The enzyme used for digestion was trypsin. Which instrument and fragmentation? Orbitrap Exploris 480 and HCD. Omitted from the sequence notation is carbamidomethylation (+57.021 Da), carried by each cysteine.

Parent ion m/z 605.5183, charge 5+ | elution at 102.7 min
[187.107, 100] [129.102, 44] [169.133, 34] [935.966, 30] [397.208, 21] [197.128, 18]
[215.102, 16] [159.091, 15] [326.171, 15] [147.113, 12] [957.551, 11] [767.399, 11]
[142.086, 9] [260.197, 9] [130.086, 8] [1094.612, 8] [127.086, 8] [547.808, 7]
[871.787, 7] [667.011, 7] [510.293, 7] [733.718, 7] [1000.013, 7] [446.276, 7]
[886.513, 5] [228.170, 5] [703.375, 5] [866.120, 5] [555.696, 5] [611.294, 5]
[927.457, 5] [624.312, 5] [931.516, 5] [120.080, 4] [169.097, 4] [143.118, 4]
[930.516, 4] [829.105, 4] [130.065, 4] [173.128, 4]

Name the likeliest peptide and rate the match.
- DVPVEALTTVKPYCNEIHAQAQLWLK: 99%

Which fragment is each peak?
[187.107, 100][a(2)] [129.102, 44][y(1)-H2O] [169.133, 34][internal-VP-CO] [935.966, 30][y(15) 2+] [397.208, 21][internal-PVEA] [197.128, 18][internal-VP]
[215.102, 16][b(2)] [159.091, 15][immonium W] [326.171, 15][internal-PVE] [147.113, 12][y(1)] [957.551, 11][y(8)] [767.399, 11][y(19) 3+]
[142.086, 9][unknown] [260.197, 9][y(2)] [130.086, 8][y(1)-NH3] [1094.612, 8][y(9)] [127.086, 8][unknown] [547.808, 7][y(9) 2+]
[871.787, 7][y(22) 3+] [667.011, 7][y(16) 3+] [510.293, 7][internal-PVEAL] [733.718, 7][y(18) 3+] [1000.013, 7][y(16) 2+] [446.276, 7][y(3)]
[886.513, 5][y(7)] [228.170, 5][internal-VK] [703.375, 5][unknown] [866.120, 5][unknown] [555.696, 5][unknown] [611.294, 5][unknown]
[927.457, 5][y(15)-NH3 2+] [624.312, 5][y(15) 3+] [931.516, 5][unknown] [120.080, 4][unknown] [169.097, 4][unknown] [143.118, 4][unknown]
[930.516, 4][unknown] [829.105, 4][unknown] [130.065, 4][unknown] [173.128, 4][unknown]

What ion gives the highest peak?
For m/z 187.107, the assignment is a(2): the first 2 residues (DV), charge 1+, minus CO.

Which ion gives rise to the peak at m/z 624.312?
m/z 624.312 is y(15) 3+: the last 15 residues (PYCNEIHAQAQLWLK), charge 3+.